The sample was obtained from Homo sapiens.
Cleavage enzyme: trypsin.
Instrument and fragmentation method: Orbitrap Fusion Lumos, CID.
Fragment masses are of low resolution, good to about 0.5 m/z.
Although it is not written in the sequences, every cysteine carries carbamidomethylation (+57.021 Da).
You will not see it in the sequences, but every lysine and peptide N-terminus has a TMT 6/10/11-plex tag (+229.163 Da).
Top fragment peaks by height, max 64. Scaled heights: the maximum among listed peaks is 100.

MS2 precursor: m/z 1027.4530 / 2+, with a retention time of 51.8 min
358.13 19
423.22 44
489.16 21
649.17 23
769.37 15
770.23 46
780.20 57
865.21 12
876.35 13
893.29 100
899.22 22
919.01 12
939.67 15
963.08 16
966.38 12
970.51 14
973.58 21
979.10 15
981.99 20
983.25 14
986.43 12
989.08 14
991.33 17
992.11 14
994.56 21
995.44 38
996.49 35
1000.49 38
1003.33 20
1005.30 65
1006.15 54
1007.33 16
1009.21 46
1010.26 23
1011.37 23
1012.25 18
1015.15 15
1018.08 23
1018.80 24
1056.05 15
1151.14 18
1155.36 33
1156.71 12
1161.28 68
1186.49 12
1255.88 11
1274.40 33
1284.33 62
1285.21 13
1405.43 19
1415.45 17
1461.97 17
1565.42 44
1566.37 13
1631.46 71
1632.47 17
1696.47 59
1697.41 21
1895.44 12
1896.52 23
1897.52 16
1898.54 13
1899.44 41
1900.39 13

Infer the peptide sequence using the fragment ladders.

The precursor at m/z 1027.4530 with charge 2+ has a neutral mass of 2052.891 Da.

y series read C-terminus first; origin at water plus a proton (19.018):
y? 423.22: +404.20 = residues left unassigned
y? 770.23: +347.01 = residues left unassigned
y? 899.22: +128.99 = E
y? 1161.28: +262.06 = a mass that would fit D + F, or D + M(+15.99), or M + M, or V + Y
y? 1274.40: +113.12 = L/I
y? 1405.43: +131.03 = M
y? 1565.42: +159.99 = C(+57.02)
y? 1696.47: +131.05 = M
Whole peptide (MH+) minus the last y ion: 357.43 = Q with the terminal +229.16

Series: b; read from: N-terminus; start: a proton (1.007):
b1 358.13: +357.12 = Q with the terminal +229.16
b2 489.16: +131.03 = M
b3 649.17: +160.01 = C(+57.02)
b4 780.20: +131.03 = M
b5 893.29: +113.09 = L/I
b7 1155.36: +262.07 = a mass that would fit D + F, or D + M(+15.99), or M + M, or V + Y
b8 1284.33: +128.97 = E
b9 1415.45: +131.12 = M
b11 1631.46: +216.01 = a mass that would fit D + T, or E + S
Last b ion to MH+ minus water: 404.43 = residues left unassigned

Result: QMCML[262.07]EM[216.01][404.20], incomplete where a mass is shown. L stands for leucine or isoleucine, which have the same mass.

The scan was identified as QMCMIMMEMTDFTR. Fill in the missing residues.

262.07 Da is MM, whose residues add up to 262.081.
216.01 Da is TD, whose residues add up to 216.075.
404.20 Da is FTR, whose residues add up to 404.217.
The whole peptide comes to 2052.884 Da, against 2052.891 measured.

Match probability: 99%
Fragment ions: 893.29 b5; 1631.46 b11; 1161.28 y9; 1284.33 b8; 1696.47 y13; 780.20 b4; 770.23 y6; 1565.42 y12; 423.22 y3; 1155.36 b7; 1274.40 y10; 649.17 b3; 899.22 y7; 489.16 b2; 1697.41 y13 iso1; 1405.43 y11; 358.13 b1; 1415.45 b9; 1632.47 b11 iso1; 876.35 b5-NH3; 1285.21 b8 iso1; 1566.37 y12 iso1; 865.21 a5